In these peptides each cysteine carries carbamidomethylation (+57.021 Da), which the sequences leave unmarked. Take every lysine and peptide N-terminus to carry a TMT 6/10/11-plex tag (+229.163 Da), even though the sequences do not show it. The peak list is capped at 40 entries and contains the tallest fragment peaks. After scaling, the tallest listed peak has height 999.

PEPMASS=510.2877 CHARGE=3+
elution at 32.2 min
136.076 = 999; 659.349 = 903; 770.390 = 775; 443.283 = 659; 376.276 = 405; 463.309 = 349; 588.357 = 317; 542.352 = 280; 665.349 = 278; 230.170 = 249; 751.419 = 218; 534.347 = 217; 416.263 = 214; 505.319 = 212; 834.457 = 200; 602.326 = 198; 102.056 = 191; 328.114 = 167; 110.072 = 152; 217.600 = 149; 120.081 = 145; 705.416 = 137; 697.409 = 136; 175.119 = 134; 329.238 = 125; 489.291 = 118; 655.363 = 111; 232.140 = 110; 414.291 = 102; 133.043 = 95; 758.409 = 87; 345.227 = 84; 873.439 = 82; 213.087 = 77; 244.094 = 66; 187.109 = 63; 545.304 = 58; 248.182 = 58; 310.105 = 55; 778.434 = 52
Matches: {"GTTVYLCEK": 0.99}
Modifications: only the fixed ones
Theoretical neutral mass: 1527.8373 Da
Precursor mass error: +2.6 ppm
Explained intensity: 35%
Bond coverage: 6 of 8
Protein: DIS3 homolog, exosome endoribonuclease and 3'-5' exoribonuclease (Dis3, F7EPZ4)
Peaks accounted for:
136.076 = 999 immonium Y; 659.349 = 903 ?; 770.390 = 775 ?; 443.283 = 659 ?; 376.276 = 405 y1; 463.309 = 349 ?; 588.357 = 317 b4; 542.352 = 280 ?; 665.349 = 278 y3; 230.170 = 249 whole tag; 751.419 = 218 b5; 534.347 = 217 ?; 416.263 = 214 ?; 505.319 = 212 y2; 834.457 = 200 ?; 602.326 = 198 ?; 102.056 = 191 immonium E; 328.114 = 167 ?; 110.072 = 152 ?; 217.600 = 149 ?; 120.081 = 145 ?; 705.416 = 137 ?; 697.409 = 136 ?; 175.119 = 134 ?; 329.238 = 125 ?; 489.291 = 118 b3; 655.363 = 111 ?; 232.140 = 110 ?; 414.291 = 102 ?; 133.043 = 95 immonium C(cam); 758.409 = 87 ?; 345.227 = 84 ?; 873.439 = 82 ?; 213.087 = 77 ?; 244.094 = 66 ?; 187.109 = 63 ?; 545.304 = 58 ?; 248.182 = 58 ?; 310.105 = 55 ?; 778.434 = 52 y4
Probable second peptide in the scan: VNPDDVGGEALGR (3+, m/z 509.94): y1 175.119, y2 232.140, y3 345.227, y4 416.263, b2 443.283, y5 545.304, y6 602.326, b4 655.363, y7 659.349, b5 770.390, y9 873.439

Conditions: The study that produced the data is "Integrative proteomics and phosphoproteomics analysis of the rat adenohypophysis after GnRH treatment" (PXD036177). In terms of species, the sample is from Rattus norvegicus. Sample details: material: adenohypophysis; multiplexed conditions: negative control and GnRH (gonadorelin) treated. enzyme=trypsin. Instrument: Q Exactive HF, HCD.